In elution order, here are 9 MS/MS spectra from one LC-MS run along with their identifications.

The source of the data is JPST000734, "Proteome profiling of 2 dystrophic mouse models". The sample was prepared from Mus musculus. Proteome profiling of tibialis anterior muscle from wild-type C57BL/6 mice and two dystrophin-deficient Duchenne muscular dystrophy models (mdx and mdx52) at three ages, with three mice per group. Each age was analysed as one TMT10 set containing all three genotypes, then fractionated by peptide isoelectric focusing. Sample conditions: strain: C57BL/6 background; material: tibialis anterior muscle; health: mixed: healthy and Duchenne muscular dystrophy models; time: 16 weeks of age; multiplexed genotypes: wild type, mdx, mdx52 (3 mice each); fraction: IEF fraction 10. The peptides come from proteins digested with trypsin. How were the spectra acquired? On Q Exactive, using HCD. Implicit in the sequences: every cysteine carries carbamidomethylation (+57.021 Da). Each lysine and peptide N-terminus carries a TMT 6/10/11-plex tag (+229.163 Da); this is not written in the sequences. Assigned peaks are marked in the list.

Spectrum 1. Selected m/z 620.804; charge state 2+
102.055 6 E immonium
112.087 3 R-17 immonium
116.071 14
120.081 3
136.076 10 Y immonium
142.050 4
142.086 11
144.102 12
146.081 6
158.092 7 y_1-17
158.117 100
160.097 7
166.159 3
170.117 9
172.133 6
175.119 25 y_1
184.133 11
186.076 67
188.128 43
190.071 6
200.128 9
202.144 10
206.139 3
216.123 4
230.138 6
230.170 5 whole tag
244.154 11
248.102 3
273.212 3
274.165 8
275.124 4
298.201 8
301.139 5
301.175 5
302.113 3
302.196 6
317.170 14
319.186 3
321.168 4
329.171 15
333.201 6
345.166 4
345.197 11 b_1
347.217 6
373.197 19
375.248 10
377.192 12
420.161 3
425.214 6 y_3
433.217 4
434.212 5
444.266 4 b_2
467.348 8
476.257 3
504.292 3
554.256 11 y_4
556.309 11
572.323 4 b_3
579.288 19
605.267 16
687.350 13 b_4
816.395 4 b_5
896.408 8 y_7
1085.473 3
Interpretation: DVQDESYR, near certain
Bonds covered: 6 of 7; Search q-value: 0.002; Source protein: Pseudouridylate synthase 1 homolog (Pus1, Q9WU56); Protein positions: 212-219; Precursor neutral mass: 1239.593 Da

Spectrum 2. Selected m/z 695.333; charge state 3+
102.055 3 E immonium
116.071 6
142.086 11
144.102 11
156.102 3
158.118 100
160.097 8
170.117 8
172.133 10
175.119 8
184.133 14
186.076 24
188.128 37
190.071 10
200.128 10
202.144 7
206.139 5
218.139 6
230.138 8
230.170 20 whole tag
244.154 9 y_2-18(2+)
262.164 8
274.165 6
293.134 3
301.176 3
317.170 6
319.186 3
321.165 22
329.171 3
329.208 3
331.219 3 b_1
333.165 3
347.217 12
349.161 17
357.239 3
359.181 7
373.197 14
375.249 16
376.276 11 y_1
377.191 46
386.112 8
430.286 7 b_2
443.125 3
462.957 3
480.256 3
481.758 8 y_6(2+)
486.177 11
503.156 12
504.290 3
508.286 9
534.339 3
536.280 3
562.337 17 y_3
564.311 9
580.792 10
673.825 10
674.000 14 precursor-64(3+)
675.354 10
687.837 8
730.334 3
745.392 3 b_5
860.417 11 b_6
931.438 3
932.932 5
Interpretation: TVEDADM(ox)DREDGEK, very likely
Bonds covered: 7 of 13; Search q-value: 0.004; Source protein: Anaphase-promoting complex subunit 5 (Anapc5, Q8BTZ4); Protein positions: 157-170; Precursor neutral mass: 2082.977 Da

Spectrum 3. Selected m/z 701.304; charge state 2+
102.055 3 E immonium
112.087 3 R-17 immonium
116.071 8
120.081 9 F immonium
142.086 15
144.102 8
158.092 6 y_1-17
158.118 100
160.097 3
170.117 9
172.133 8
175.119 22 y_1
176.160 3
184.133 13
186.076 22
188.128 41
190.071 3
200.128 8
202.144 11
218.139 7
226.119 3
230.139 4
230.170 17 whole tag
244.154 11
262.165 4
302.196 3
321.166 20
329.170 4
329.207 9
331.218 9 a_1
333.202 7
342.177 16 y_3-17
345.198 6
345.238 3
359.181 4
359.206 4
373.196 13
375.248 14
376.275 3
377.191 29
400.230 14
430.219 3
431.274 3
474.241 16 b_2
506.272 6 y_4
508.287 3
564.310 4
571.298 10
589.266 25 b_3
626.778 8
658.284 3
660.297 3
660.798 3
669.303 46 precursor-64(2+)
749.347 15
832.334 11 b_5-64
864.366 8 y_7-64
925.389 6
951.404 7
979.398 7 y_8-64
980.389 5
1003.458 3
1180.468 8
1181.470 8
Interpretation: EDDCM(ox)FPSR, near certain
Bonds covered: 4 of 8; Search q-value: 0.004; Source protein: Protein O-glucosyltransferase 1 (Poglut1, Q8BYB9); Protein positions: 99-107; Precursor neutral mass: 1400.593 Da

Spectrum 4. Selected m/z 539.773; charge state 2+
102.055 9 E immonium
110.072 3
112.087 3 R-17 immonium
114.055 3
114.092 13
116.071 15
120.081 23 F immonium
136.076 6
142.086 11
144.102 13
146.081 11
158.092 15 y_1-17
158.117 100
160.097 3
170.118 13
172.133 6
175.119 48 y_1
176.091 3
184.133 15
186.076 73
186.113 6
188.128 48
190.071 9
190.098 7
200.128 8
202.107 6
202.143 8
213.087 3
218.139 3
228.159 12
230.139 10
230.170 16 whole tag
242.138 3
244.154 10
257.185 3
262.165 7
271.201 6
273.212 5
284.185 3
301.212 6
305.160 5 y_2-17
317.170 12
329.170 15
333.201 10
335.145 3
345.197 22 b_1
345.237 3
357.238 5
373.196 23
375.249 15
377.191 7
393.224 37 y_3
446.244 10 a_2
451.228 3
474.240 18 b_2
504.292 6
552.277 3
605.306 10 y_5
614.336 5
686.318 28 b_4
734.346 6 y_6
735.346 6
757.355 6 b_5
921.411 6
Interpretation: DEPDAFR, very likely
Bonds covered: 5 of 6; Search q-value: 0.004; Source protein: Prolyl 4-hydroxylase subunit alpha-1 (P4ha1, Q60715); Protein positions: 436-442; Precursor neutral mass: 1077.531 Da

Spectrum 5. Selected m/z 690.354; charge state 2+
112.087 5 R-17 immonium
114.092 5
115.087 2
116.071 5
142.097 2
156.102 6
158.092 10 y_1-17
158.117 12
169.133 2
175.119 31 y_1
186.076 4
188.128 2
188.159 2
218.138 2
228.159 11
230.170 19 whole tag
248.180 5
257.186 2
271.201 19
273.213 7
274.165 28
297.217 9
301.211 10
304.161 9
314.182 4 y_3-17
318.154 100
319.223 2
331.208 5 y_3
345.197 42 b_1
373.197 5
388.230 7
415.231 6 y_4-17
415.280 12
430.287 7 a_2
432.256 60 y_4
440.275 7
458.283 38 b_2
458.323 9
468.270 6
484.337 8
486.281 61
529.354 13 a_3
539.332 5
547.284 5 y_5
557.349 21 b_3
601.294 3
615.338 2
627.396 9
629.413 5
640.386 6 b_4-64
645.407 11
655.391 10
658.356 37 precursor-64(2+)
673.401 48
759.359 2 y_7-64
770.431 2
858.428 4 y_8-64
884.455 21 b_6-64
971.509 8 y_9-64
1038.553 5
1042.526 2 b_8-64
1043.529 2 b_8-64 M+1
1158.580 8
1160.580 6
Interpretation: DLVM(ox)EDTGVR, near certain
Bonds covered: 7 of 9; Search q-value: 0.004; Source protein: Nucleolar GTP-binding protein 2 (Gnl2, Q99LH1); Protein positions: 181-190; Precursor neutral mass: 1378.693 Da

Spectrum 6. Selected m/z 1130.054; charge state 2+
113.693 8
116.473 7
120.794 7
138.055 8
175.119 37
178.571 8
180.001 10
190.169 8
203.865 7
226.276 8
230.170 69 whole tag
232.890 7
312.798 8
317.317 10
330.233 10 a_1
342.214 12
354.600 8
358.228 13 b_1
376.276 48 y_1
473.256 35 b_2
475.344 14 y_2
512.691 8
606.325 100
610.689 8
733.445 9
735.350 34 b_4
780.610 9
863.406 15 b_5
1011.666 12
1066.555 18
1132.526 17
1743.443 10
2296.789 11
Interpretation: QDFDQM(ox)M(ox)QEIQEVK, very likely
Bonds covered: 6 of 13; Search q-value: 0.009; Source protein: Proton-coupled zinc antiporter SLC30A9, mitochondrial (Slc30a9, Q5IRJ6); Protein positions: 508-521; Precursor neutral mass: 2258.093 Da

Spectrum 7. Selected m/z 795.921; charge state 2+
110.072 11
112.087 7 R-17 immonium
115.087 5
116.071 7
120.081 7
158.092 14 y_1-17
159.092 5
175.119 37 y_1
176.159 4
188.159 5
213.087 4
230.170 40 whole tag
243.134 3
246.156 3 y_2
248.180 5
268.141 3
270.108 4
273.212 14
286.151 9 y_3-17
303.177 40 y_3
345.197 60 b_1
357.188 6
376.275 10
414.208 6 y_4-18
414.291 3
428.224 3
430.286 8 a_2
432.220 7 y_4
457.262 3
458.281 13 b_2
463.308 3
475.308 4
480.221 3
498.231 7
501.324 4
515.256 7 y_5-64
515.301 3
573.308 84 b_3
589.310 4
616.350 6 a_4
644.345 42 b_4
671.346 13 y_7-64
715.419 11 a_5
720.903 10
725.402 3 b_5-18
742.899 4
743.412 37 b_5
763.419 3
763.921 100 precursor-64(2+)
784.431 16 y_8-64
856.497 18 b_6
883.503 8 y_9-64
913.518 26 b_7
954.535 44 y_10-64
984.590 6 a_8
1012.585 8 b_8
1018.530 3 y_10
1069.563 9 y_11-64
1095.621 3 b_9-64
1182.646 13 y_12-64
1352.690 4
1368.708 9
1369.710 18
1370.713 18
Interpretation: DLDAVLGVM(ox)EGAR, near certain
Bonds covered: 12 of 12; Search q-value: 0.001; Source protein: 5'-3' exonuclease PLD4 (Pld4, Q8BG07); Protein positions: 318-330; Precursor neutral mass: 1589.827 Da

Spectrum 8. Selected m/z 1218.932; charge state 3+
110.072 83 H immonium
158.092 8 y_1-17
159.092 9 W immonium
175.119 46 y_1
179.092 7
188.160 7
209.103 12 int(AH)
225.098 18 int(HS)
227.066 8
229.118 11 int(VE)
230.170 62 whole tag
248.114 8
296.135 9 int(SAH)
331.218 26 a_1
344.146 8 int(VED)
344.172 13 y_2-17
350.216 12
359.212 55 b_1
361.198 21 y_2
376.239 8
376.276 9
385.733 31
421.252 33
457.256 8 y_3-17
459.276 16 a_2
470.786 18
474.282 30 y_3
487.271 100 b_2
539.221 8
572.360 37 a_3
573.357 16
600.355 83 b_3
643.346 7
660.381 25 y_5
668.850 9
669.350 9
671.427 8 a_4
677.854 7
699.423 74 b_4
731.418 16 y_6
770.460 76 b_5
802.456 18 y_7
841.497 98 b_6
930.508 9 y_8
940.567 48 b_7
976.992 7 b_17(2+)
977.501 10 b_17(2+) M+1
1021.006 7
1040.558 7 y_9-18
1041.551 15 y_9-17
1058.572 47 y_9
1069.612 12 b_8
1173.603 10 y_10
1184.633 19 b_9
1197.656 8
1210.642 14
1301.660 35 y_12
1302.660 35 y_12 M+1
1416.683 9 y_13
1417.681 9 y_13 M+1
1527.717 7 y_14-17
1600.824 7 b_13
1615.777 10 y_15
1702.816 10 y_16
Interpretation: EQIVAAVEDTSVEGSAHSAQDGADQQAASVLWR, near certain
Bonds covered: 23 of 32; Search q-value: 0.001; Source protein: Obscurin (Obscn, A2AAJ9); Protein positions: 7162-7194; Precursor neutral mass: 3653.774 Da

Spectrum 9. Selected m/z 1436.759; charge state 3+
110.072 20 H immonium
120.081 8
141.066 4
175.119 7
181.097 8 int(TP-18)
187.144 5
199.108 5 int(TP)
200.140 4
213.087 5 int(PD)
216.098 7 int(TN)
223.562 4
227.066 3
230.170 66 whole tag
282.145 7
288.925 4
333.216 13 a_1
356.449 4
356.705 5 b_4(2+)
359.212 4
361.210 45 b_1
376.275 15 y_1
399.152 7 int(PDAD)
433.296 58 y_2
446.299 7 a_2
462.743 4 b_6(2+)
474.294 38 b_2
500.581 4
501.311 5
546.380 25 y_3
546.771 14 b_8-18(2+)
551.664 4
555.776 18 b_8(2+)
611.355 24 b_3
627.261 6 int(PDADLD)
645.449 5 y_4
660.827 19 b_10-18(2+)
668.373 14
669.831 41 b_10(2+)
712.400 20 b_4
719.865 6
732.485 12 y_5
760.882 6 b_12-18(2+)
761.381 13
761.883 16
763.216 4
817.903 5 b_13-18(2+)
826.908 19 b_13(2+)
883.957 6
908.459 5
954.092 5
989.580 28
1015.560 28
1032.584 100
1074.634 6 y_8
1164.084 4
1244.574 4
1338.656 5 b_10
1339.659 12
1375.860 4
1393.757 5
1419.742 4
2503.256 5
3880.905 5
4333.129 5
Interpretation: MIHTPDADLDVTNILQADEPTTLATNTLDLNSVLGK, very likely
Bonds covered: 14 of 35; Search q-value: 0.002; Source protein: Aminoacyl tRNA synthase complex-interacting multifunctional protein 2 (Aimp2, Q8R010); Protein positions: 79-114; Precursor neutral mass: 4307.255 Da